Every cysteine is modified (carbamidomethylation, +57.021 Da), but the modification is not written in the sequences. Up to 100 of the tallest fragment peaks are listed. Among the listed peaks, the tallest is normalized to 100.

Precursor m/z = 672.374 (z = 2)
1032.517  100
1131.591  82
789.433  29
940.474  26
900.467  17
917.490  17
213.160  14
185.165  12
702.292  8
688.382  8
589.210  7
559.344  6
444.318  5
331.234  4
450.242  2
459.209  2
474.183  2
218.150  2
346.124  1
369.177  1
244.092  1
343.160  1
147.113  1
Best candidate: VLVDQTEDILAK
Est. probability: 99%
Next best: n/a
Modified residues: none
Formula: C59H102N14O21
Explained intensity: 88%
Source protein: Hydroxyacyl-coenzyme A dehydrogenase, mitochondrial (HADH, Q16836)
Organism: Homo sapiens
Precursor neutral mass: 1342.733 Da
Cleavage: one end was not made by the enzyme
Order not shown by the fragments: V1-L2
Assignments: y1 at 147.113; a2 at 185.165; b2 at 213.160; y2 at 218.150; internal-DQ at 244.092; y3 at 331.234; internal-VDQ at 343.160; internal-TED at 346.124; y4 at 444.318; y8-H2O 2+ at 450.242; internal-TEDI at 459.209; internal-DQTE at 474.183; y5 at 559.344; y6 at 688.382; y7 at 789.433; y8-NH3 at 900.467; y8 at 917.490; y9 at 1032.517; y10 at 1131.591

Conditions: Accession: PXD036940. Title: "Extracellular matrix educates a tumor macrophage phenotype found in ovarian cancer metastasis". Derived from Homo sapiens. Sample conditions: clinical group: ovarian cancer metastasis; extract: ECM enrichment, urea solubilization, trypsin digest. The protein sample was treated with trypsin for digestion. The instrument used was Q Exactive.